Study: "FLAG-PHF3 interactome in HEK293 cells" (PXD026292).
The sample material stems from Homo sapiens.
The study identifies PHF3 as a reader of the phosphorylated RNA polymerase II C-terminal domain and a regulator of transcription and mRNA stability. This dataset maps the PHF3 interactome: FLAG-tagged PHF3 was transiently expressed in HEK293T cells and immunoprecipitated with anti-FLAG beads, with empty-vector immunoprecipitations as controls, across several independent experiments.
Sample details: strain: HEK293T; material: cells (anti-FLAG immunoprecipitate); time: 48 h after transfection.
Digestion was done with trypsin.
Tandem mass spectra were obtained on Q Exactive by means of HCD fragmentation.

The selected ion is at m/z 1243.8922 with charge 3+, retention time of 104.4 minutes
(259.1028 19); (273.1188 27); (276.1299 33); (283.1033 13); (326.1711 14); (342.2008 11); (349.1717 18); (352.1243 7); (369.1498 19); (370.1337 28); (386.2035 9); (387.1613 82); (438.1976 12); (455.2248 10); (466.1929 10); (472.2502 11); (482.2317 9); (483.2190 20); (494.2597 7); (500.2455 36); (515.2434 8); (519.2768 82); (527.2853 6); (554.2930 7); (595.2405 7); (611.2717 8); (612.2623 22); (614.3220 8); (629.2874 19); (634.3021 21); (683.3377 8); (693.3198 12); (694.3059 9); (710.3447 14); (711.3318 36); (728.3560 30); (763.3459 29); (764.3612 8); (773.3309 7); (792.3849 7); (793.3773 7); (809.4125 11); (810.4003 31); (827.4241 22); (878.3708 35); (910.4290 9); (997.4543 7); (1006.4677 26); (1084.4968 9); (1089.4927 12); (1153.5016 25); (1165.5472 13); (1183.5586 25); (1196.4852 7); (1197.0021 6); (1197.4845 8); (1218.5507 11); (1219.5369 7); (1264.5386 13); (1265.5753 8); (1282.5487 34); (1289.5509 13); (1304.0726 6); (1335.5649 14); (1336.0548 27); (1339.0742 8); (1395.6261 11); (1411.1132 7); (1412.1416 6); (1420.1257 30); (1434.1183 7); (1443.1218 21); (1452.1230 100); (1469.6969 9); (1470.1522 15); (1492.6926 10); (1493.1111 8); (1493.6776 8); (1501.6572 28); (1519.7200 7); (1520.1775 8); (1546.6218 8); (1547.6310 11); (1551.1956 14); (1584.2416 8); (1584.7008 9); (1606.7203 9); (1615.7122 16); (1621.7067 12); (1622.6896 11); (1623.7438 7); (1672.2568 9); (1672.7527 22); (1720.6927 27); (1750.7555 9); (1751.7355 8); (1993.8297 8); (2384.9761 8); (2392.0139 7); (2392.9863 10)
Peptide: NSGQIEVVPEVSVSSSHSSVSSC(triox)LEM(ox)KDEDGLDSK
Assignment confidence: 90%
Modified residues: trioxidation on C23 and oxidation on M26; Chemical formula: C149H245N41O66S2; Monoisotopic mass: 3728.6517 Da; Share of listed intensity explained: 69%; Bonds covered: 21 of 34; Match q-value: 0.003; Source protein: PHD finger protein 3 (PHF3, Q92576); Protein positions: 203-237; Protein's organism: Homo sapiens
Fragment matches:
259.10  b3
273.12  int SGQ
326.17  int VPE
342.20  int IEV
349.17  y3
369.15  b4-H2O
370.13  b4-NH3
386.20  int SGQI
387.16  b4
472.25  a5
482.23  b5-H2O
483.22  b5-NH3
500.25  b5
519.28  y5
611.27  b6-H2O
612.26  b6-NH3
629.29  b6
634.30  y6
710.34  b7-H2O
711.33  b7-NH3
728.36  b7
763.35  y7
809.41  b8-H2O
810.40  b8-NH3
827.42  b8
878.37  y8
1006.47  y9
1153.50  y10
1196.49  y22²⁺
1218.55  y11-CH4SO
1264.54  y11-H2O
1282.55  y11
1289.55  y24²⁺
1339.07  y25²⁺
1395.63  y12
1420.13  y27-CH4SO²⁺
1443.12  y27-H2O²⁺
1452.12  y27²⁺
1501.66  y28²⁺
1546.62  y13
1547.63  y13+i
1551.20  y29²⁺
1606.72  y30-H2O²⁺
1615.71  y30²⁺
1672.26  y31²⁺
1672.75  y31²⁺+i
1720.69  y15
1993.83  y18